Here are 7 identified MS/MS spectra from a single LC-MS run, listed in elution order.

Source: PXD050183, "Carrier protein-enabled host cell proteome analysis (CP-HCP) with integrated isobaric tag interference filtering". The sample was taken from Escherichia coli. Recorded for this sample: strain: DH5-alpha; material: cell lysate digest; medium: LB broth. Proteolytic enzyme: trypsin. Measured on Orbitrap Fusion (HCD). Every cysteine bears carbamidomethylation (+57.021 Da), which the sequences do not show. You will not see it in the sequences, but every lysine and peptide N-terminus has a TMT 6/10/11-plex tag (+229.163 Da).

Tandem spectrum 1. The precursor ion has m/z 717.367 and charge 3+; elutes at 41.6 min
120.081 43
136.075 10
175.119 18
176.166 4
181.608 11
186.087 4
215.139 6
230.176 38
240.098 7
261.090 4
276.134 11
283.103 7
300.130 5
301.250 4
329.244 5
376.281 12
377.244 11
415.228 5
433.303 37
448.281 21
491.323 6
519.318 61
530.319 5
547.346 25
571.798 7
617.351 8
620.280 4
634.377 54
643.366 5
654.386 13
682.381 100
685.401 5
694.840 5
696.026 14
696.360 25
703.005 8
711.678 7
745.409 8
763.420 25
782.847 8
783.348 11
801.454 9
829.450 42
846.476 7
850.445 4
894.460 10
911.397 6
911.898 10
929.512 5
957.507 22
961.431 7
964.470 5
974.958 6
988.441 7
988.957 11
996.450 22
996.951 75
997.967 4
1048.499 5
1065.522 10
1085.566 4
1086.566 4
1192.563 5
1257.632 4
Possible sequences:
* FAAYFQQGNMESNGK	confident, 99%
Bonds covered: 13 of 14; Order not shown by the fragments: G8-N9
Peak assignments:
120.081 43 F immonium
136.075 10 Y immonium
175.119 18 ?
176.166 4 ?
181.608 11 ?
186.087 4 internal QG
215.139 6 ?
230.176 38 ?
240.098 7 ?
261.090 4 internal ME
276.134 11 internal FQ
283.103 7 ?
300.130 5 internal QGN
301.250 4 ?
329.244 5 ?
376.281 12 y1
377.244 11 b1
415.228 5 ?
433.303 37 y2
448.281 21 b2
491.323 6 a3
519.318 61 b3
530.319 5 y3-NH3
547.346 25 y3
571.798 7 ?
617.351 8 y4-NH3
620.280 4 ?
634.377 54 y4
643.366 5 ?
654.386 13 a4
682.381 100 b4
685.401 5 ?
694.840 5 ?
696.026 14 ?
696.360 25 ?
703.005 8 ?
711.678 7 ?
745.409 8 y5-H2O
763.420 25 y5
782.847 8 ?
783.348 11 ?
801.454 9 a5
829.450 42 b5
846.476 7 ?
850.445 4 ?
894.460 10 y6
911.397 6 ?
911.898 10 ?
929.512 5 a6
957.507 22 b6
961.431 7 ?
964.470 5 ?
974.958 6 ?
988.441 7 ?
988.957 11 ?
996.450 22 ?
996.951 75 ?
997.967 4 ?
1048.499 5 y8-NH3
1065.522 10 y8
1085.566 4 b7
1086.566 4 b7 isotope
1192.563 5 ?
1257.632 4 ?

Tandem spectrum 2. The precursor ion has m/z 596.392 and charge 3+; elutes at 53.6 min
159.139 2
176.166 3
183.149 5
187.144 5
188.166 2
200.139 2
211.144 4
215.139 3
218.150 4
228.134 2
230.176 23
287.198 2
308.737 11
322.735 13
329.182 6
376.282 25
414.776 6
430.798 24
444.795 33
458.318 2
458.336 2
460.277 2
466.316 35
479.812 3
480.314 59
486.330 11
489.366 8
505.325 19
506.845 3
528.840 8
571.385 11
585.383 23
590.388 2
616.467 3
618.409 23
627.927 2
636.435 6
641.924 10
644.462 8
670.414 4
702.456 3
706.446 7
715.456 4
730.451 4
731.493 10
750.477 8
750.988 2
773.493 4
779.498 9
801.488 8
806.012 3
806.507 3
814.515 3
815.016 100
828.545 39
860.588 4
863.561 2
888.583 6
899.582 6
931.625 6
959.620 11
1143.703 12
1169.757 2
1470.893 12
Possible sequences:
* GKPFAPLLEK	confident, 99%
Bonds covered: 8 of 9; Order not shown by the fragments: P3-F4
Peak assignments:
159.139 2 ?
176.166 3 ?
183.149 5 ?
187.144 5 ?
188.166 2 ?
200.139 2 ?
211.144 4 ?
215.139 3 ?
218.150 4 ?
228.134 2 ?
230.176 23 ?
287.198 2 b1
308.737 11 ?
322.735 13 b2 2+
329.182 6 ?
376.282 25 y1
414.776 6 y5 2+
430.798 24 ?
444.795 33 b4 2+
458.318 2 ?
458.336 2 ?
460.277 2 ?
466.316 35 ?
479.812 3 ?
480.314 59 b5 2+
486.330 11 ?
489.366 8 ?
505.325 19 y2
506.845 3 ?
528.840 8 b6 2+
571.385 11 ?
585.383 23 b7 2+
590.388 2 parent-H2O 3+
616.467 3 a2
618.409 23 y3
627.927 2 ?
636.435 6 ?
641.924 10 b8 2+
644.462 8 b2
670.414 4 ?
702.456 3 ?
706.446 7 b9 2+
715.456 4 ?
730.451 4 ?
731.493 10 y4
750.477 8 ?
750.988 2 y9 2+
773.493 4 ?
779.498 9 ?
801.488 8 ?
806.012 3 ?
806.507 3 ?
814.515 3 ?
815.016 100 ?
828.545 39 y5
860.588 4 a4
863.561 2 ?
888.583 6 b4
899.582 6 y6
931.625 6 a5
959.620 11 b5
1143.703 12 y8
1169.757 2 b7
1470.893 12 ?

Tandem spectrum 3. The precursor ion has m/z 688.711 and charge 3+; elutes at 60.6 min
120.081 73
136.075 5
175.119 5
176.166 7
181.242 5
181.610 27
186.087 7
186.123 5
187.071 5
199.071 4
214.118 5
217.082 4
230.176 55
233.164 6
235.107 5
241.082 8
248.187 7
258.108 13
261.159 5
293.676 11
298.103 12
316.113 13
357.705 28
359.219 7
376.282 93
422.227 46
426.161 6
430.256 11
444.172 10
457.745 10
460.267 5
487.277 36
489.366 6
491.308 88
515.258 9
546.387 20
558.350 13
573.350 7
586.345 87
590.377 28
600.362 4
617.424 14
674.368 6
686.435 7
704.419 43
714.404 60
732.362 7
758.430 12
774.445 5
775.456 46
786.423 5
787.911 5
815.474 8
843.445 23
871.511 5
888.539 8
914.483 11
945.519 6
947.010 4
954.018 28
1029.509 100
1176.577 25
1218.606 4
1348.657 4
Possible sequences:
* EAGVQEADFLANVDK	confident, 99%
Bonds covered: 14 of 14; Order not shown by the fragments: none
Peak assignments:
120.081 73 F immonium
136.075 5 ?
175.119 5 ?
176.166 7 ?
181.242 5 ?
181.610 27 ?
186.087 7 internal AN
186.123 5 internal NV-CO
187.071 5 internal AD
199.071 4 ?
214.118 5 internal NV
217.082 4 ?
230.176 55 ?
233.164 6 internal FL-CO
235.107 5 ?
241.082 8 ?
248.187 7 ?
258.108 13 internal QE
261.159 5 internal FL
293.676 11 ?
298.103 12 ?
316.113 13 ?
357.705 28 ?
359.219 7 b1
376.282 93 y1
422.227 46 ?
426.161 6 ?
430.256 11 b2
444.172 10 internal QEAD
457.745 10 ?
460.267 5 ?
487.277 36 b3
489.366 6 ?
491.308 88 y2
515.258 9 ?
546.387 20 ?
558.350 13 a4
573.350 7 y3-NH3
586.345 87 b4
590.377 28 y3
600.362 4 ?
617.424 14 ?
674.368 6 ?
686.435 7 ?
704.419 43 y4
714.404 60 b5
732.362 7 ?
758.430 12 y5-NH3
774.445 5 ?
775.456 46 y5
786.423 5 ?
787.911 5 ?
815.474 8 ?
843.445 23 b6
871.511 5 y6-NH3
888.539 8 y6
914.483 11 b7
945.519 6 ?
947.010 4 ?
954.018 28 ?
1029.509 100 b8
1176.577 25 b9
1218.606 4 ?
1348.657 4 ?
Probable second peptide in the scan: TEIIEESEGEVAGIK, 3+, precursor 688.05. Ions: b2 460.267, y2 489.366, y3 546.387, y4 617.424, b4 686.435, b5 815.474

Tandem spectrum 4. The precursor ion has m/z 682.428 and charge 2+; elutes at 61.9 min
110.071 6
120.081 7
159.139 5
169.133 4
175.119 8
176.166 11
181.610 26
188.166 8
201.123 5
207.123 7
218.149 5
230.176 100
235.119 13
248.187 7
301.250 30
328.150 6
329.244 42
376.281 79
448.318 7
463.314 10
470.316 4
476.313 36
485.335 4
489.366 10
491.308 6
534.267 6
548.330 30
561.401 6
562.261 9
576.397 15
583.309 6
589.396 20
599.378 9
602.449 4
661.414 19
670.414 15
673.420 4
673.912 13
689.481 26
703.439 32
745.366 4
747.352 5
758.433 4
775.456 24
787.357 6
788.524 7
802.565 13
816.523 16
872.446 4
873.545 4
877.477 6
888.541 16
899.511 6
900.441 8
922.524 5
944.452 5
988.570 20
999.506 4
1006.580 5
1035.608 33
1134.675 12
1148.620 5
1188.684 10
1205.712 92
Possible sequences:
* VFLNIGDK	confident, 99%
Bonds covered: 7 of 7; Order not shown by the fragments: none
Peak assignments:
110.071 6 ?
120.081 7 F immonium
159.139 5 ?
169.133 4 ?
175.119 8 ?
176.166 11 ?
181.610 26 ?
188.166 8 ?
201.123 5 ?
207.123 7 ?
218.149 5 ?
230.176 100 ?
235.119 13 ?
248.187 7 ?
301.250 30 a1
328.150 6 ?
329.244 42 b1
376.281 79 y1
448.318 7 a2
463.314 10 ?
470.316 4 ?
476.313 36 b2
485.335 4 ?
489.366 10 ?
491.308 6 y2
534.267 6 ?
548.330 30 y3
561.401 6 a3
562.261 9 ?
576.397 15 ?
583.309 6 ?
589.396 20 b3
599.378 9 ?
602.449 4 ?
661.414 19 y4
670.414 15 ?
673.420 4 parent-H2O 2+
673.912 13 parent-NH3 2+
689.481 26 ?
703.439 32 b4
745.366 4 ?
747.352 5 ?
758.433 4 y5-NH3
775.456 24 y5
787.357 6 ?
788.524 7 a5
802.565 13 ?
816.523 16 b5
872.446 4 ?
873.545 4 b6
877.477 6 ?
888.541 16 y6
899.511 6 ?
900.441 8 ?
922.524 5 ?
944.452 5 ?
988.570 20 b7
999.506 4 ?
1006.580 5 ?
1035.608 33 y7
1134.675 12 ?
1148.620 5 ?
1188.684 10 ?
1205.712 92 ?

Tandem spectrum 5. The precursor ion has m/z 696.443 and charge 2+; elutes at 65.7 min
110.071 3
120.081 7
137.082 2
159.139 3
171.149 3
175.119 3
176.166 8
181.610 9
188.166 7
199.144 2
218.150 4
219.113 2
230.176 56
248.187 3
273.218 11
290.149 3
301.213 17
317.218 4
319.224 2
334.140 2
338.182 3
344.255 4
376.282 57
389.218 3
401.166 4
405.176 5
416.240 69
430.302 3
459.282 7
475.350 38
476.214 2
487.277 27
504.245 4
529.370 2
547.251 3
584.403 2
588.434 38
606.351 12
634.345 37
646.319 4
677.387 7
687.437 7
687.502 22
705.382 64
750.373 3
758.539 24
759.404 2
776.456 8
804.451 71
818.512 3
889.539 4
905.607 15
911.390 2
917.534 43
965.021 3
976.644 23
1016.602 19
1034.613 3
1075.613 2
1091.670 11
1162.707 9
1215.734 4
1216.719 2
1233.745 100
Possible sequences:
* ADAFAVIVK	confident, 99%
Bonds covered: 8 of 8; Order not shown by the fragments: none
Peak assignments:
110.071 3 ?
120.081 7 F immonium
137.082 2 ?
159.139 3 ?
171.149 3 ?
175.119 3 ?
176.166 8 ?
181.610 9 ?
188.166 7 ?
199.144 2 ?
218.150 4 ?
219.113 2 internal AF
230.176 56 ?
248.187 3 ?
273.218 11 a1
290.149 3 ?
301.213 17 b1
317.218 4 ?
319.224 2 ?
334.140 2 internal DAF
338.182 3 ?
344.255 4 y4 2+
376.282 57 y1
389.218 3 internal AFAV
401.166 4 ?
405.176 5 ?
416.240 69 b2
430.302 3 ?
459.282 7 a3
475.350 38 y2
476.214 2 ?
487.277 27 b3
504.245 4 ?
529.370 2 ?
547.251 3 ?
584.403 2 ?
588.434 38 y3
606.351 12 a4
634.345 37 b4
646.319 4 ?
677.387 7 a5
687.437 7 parent-H2O 2+
687.502 22 y4
705.382 64 b5
750.373 3 ?
758.539 24 y5
759.404 2 ?
776.456 8 a6
804.451 71 b6
818.512 3 ?
889.539 4 a7
905.607 15 y6
911.390 2 ?
917.534 43 b7
965.021 3 ?
976.644 23 y7
1016.602 19 b8
1034.613 3 ?
1075.613 2 ?
1091.670 11 y8
1162.707 9 ?
1215.734 4 ?
1216.719 2 ?
1233.745 100 ?

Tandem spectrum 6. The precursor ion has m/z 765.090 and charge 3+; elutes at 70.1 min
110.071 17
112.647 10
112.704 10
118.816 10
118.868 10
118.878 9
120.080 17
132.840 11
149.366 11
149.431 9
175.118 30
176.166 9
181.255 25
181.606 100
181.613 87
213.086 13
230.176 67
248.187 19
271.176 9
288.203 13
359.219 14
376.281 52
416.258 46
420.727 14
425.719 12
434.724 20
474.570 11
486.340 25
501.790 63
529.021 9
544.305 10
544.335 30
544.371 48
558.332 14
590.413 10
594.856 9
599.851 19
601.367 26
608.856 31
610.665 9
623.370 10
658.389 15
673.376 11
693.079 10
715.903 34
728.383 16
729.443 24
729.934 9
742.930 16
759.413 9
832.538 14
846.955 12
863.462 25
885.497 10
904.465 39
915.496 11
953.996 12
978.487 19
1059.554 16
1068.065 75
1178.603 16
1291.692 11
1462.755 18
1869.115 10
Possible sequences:
* EKDGNITVDFDDVVIR	confident, 99%
Bonds covered: 12 of 15; Order not shown by the fragments: K2-D3, G4-N5, F10-D11
Peak assignments:
110.071 17 ?
112.647 10 ?
112.704 10 ?
118.816 10 ?
118.868 10 ?
118.878 9 ?
120.080 17 F immonium
132.840 11 ?
149.366 11 ?
149.431 9 ?
175.118 30 y1
176.166 9 ?
181.255 25 ?
181.606 100 ?
181.613 87 ?
213.086 13 ?
230.176 67 ?
248.187 19 ?
271.176 9 y2-NH3
288.203 13 y2
359.219 14 b1
376.281 52 ?
416.258 46 b3 2+
420.727 14 ?
425.719 12 ?
434.724 20 ?
474.570 11 ?
486.340 25 y4
501.790 63 b5 2+
529.021 9 ?
544.305 10 ?
544.335 30 ?
544.371 48 ?
558.332 14 b6 2+
590.413 10 ?
594.856 9 ?
599.851 19 b7-H2O 2+
601.367 26 y5
608.856 31 b7 2+
610.665 9 ?
623.370 10 ?
658.389 15 b8 2+
673.376 11 ?
693.079 10 ?
715.903 34 b9 2+
728.383 16 ?
729.443 24 ?
729.934 9 ?
742.930 16 ?
759.413 9 parent-NH3 3+
832.538 14 ?
846.955 12 b11 2+
863.462 25 y7
885.497 10 ?
904.465 39 b12 2+
915.496 11 ?
953.996 12 b13 2+
978.487 19 y8
1059.554 16 y9-H2O
1068.065 75 ?
1178.603 16 y10
1291.692 11 y11
1462.755 18 y13
1869.115 10 ?

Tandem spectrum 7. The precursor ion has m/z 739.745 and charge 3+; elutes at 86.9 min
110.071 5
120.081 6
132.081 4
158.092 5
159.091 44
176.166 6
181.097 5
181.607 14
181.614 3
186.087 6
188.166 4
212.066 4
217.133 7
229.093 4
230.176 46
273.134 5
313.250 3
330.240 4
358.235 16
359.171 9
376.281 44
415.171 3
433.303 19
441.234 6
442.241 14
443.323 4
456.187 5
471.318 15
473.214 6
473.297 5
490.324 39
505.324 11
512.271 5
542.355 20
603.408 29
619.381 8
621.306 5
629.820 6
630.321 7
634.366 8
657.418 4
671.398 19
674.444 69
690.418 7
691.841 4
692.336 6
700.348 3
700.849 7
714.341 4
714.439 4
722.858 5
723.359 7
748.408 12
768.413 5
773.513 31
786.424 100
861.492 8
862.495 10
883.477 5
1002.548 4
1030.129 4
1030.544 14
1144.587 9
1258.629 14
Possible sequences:
* QLAEDPFNNWVALNK	confident, 99%
Bonds covered: 14 of 14; Order not shown by the fragments: none
Peak assignments:
110.071 5 ?
120.081 6 F immonium
132.081 4 ?
158.092 5 ?
159.091 44 W immonium
176.166 6 ?
181.097 5 ?
181.607 14 ?
181.614 3 ?
186.087 6 ?
188.166 4 ?
212.066 4 ?
217.133 7 ?
229.093 4 internal NN
230.176 46 ?
273.134 5 ?
313.250 3 ?
330.240 4 a1
358.235 16 b1
359.171 9 ?
376.281 44 y1
415.171 3 ?
433.303 19 ?
441.234 6 ?
442.241 14 ?
443.323 4 a2
456.187 5 ?
471.318 15 b2
473.214 6 ?
473.297 5 y2-NH3
490.324 39 y2
505.324 11 ?
512.271 5 ?
542.355 20 b3
603.408 29 y3
619.381 8 ?
621.306 5 ?
629.820 6 ?
630.321 7 ?
634.366 8 ?
657.418 4 y4-NH3
671.398 19 b4
674.444 69 y4
690.418 7 ?
691.841 4 ?
692.336 6 ?
700.348 3 ?
700.849 7 ?
714.341 4 ?
714.439 4 ?
722.858 5 ?
723.359 7 ?
748.408 12 ?
768.413 5 b5-H2O
773.513 31 y5
786.424 100 b5
861.492 8 ?
862.495 10 ?
883.477 5 b6
1002.548 4 a7
1030.129 4 ?
1030.544 14 b7
1144.587 9 b8
1258.629 14 b9